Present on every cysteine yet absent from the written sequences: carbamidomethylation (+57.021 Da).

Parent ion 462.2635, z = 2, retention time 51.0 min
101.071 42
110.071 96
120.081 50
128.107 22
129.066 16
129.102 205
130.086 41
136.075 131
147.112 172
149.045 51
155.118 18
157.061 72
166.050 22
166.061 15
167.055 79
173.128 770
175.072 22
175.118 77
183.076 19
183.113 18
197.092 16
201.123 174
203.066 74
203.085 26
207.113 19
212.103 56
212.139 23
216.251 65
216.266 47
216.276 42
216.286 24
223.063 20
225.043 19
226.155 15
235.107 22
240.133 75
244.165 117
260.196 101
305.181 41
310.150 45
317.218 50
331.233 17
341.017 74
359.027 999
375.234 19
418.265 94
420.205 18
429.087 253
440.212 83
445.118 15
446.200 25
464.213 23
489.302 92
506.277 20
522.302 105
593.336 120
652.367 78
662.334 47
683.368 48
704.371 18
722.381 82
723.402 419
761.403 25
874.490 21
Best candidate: TVAYATGIK
Est. probability: 99%
Modified residues: none
Chemical formula: C42H70N10O13
Intensity explained: 43%
Bond coverage: 7 of 8
Source protein: OorB subunit of 2-oxoglutarate:acceptor oxidoreductase (NAMH_1227, B9L5I2)
Protein positions: 73-81
Observed mass: 922.512 Da
Interpreted peaks: 173.128 a2, 723.402 y7, 129.102 y1-H2O, 201.123 b2, 147.112 y1, 136.075 immonium Y, 244.165 a3, 260.196 y2, 418.265 y4, 489.302 y5, 652.367 y6, 317.218 y3, 130.086 y1-NH3, 183.113 b2-H2O

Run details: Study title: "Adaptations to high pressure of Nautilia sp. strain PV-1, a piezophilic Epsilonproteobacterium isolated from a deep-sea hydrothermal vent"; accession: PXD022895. The sample is from Nautilia sp. PV-1. The digestion used trypsin. Acquisition instrument: Q Exactive HF.